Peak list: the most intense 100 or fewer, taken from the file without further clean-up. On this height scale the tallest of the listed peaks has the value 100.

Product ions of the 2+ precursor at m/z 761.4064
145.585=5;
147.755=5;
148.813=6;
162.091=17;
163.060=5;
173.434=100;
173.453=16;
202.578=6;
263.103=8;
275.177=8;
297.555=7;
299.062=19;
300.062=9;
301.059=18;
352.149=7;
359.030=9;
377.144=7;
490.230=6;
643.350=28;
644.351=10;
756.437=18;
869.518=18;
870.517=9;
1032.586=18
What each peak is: y6 = 643.350, y7 +L = 756.437, y8 +L = 869.518, y9 +Y = 1032.586, b2 +FD = 263.103, b3 +N = 377.144, b4 +L = 490.230, y6 M+1 = 644.351, y8 M+1 = 870.517
Ranking:
#1 FDNLYLLPAAQTR, secure
Mods: none; Formula: C70H108N18O20; Error: -0.3 ppm; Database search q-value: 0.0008; Species: Clostridioides difficile; Neutral mass: 1520.798 Da

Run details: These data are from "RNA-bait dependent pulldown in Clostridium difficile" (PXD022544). Species: Clostridioides difficile 630. RNA-binding proteins of Clostridium difficile strain 630 were captured from cell lysate with biotinylated bait RNAs on streptavidin beads and identified by mass spectrometry. Sample details: strain: 630; material: cell lysate; extract: RNA-bait pull-down eluate (streptavidin beads). Protease: trypsin. The spectra come from Orbitrap Fusion, and fragmentation was by HCD.